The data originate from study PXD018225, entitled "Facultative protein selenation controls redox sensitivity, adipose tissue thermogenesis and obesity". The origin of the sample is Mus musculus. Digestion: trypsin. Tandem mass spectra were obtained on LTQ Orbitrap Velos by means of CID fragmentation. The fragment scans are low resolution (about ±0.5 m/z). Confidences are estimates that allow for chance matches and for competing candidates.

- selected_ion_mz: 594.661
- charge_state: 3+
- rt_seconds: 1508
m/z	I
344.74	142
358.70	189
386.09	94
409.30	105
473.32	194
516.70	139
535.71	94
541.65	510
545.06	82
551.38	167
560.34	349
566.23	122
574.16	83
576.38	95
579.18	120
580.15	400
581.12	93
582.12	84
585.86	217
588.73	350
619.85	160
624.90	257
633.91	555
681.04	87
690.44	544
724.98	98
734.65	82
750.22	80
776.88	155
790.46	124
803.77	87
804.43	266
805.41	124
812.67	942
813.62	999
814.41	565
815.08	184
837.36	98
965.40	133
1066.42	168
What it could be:
* (+229.16)-K(+229.16)ETGASSFLC(+125.05)R (firm, 99%)
Modified residues: a TMT 6/10/11-plex tag on the N-terminus, a TMT 6/10/11-plex tag on K1 and N-ethylmaleimide on C10 | Chemical formula: C72[13C]8H130N18[15N]2O23S | Intensity explained: 39% | Cleavages seen: 8 of 10 | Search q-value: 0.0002 | Observed mass: 1780.961 Da | Residues the ladder does not order: K1-E2, G4-A5
Peak assignments:
m/z 358.70: b2 2+
m/z 386.09: y2-NH3
m/z 409.30: b3 2+
m/z 473.32: b5 2+
m/z 516.70: b6 2+
m/z 551.38: b7-H2O 2+
m/z 560.34: b7 2+
m/z 588.73: p-H2O 3+
m/z 624.90: b8-H2O 2+
m/z 633.91: b8 2+
m/z 690.44: b9 2+
m/z 750.22: y5
m/z 804.43: b10 2+
m/z 837.36: y6
m/z 965.40: y8
m/z 1066.42: y9